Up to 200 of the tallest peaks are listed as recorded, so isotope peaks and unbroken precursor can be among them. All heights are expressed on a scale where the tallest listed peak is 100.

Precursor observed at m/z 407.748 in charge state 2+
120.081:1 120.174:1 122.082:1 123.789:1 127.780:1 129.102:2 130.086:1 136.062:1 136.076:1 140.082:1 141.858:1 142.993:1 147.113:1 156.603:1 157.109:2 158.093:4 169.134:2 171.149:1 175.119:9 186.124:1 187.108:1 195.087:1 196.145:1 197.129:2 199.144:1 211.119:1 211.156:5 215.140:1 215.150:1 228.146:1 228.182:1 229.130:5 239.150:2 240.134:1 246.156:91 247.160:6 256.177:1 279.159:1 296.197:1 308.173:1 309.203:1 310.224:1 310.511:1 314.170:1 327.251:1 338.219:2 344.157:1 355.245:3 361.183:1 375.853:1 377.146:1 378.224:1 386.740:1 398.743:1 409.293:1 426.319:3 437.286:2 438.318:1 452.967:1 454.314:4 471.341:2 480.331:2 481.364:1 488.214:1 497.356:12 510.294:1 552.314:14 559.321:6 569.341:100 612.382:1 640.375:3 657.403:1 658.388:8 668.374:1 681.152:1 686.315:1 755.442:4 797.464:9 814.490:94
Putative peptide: RVVVDAR
Confidence: secure
PTMs: none; Chemical formula: C34H63N13O10; Theoretical neutral mass: 813.4821 Da; Backbone bonds with an ion: 6 of 6; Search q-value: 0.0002; Neutral mass: 813.481 Da; Residues the ladder does not order: none
Annotated peaks:
175.119  y1
246.156  y2
361.183  y3
559.321  y5
658.388  y6
256.177  b2
355.245  b3
454.314  b4
569.341  b5
640.375  b6
157.109  y1-H2O
158.093  y1-NH3
228.146  y2-H2O
229.130  y2-NH3
344.157  y3-NH3
239.150  b2-NH3
338.219  b3-NH3
437.286  b4-NH3
552.314  b5-NH3
228.182  a2
327.251  a3
426.319  a4
612.382  a6
398.743  prec-H2O++
814.490  prec
171.149  int. VV-CO
199.144  int. VV
314.170  int. VVD
247.160  y2 iso1

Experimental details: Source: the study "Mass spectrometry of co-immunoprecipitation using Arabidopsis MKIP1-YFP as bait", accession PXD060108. Sample source (organism): Arabidopsis thaliana. The sample: strain: Col-0; extract: anti-YFP co-immunoprecipitate. Protein digestion was performed with trypsin. MS used: Q Exactive. Fragment peaks have been charge-reduced to 1+ wherever their charge could be determined.